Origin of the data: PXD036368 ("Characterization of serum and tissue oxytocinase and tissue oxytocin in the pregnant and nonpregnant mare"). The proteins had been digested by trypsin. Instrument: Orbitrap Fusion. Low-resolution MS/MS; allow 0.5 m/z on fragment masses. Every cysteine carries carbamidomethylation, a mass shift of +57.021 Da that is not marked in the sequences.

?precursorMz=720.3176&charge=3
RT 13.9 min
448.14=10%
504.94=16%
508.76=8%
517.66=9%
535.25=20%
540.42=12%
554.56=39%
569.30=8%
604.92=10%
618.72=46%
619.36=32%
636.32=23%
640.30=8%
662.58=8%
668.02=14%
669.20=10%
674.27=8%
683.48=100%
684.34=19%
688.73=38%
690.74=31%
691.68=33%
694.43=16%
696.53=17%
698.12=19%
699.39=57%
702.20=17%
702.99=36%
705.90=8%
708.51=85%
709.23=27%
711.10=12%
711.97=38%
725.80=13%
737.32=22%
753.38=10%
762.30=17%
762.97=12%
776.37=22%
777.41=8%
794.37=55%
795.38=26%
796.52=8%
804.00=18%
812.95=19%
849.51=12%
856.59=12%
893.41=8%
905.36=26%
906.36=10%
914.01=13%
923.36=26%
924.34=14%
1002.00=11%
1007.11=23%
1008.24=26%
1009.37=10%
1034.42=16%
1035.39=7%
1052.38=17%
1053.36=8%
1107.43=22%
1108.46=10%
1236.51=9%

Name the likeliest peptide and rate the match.
GVADVHQDADVEEGTTSDGEK - confident, 99%

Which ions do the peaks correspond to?
  448.14 y4
  504.94 b10^2+
  535.25 y5
  554.56 b11^2+
  618.72 b12^2+
  636.32 y6
  674.27 b13-18^2+
  683.48 b13^2+
  702.99 b14-18^2+
  711.97 b14^2+
  737.32 y7
  753.38 b15-18^2+
  762.30 b15^2+
  776.37 y8-18
  794.37 y8
  795.38 y8 isotope
  804.00 b16-18^2+
  812.95 b16^2+
  856.59 b17^2+
  893.41 b9
  914.01 b18^2+
  923.36 y9
  924.34 y9 isotope
  1002.00 y19^2+
  1007.11 b20^2+
  1034.42 y10-18
  1052.38 y10
  1053.36 y10 isotope
  1107.43 b11
  1108.46 b11 isotope
  1236.51 b12

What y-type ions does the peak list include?
y4, y5, y6, y7, y8, y9, y10 and y19.

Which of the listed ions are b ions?
b9, b10, b11, b12, b13, b14, b15, b16, b17, b18 and b20.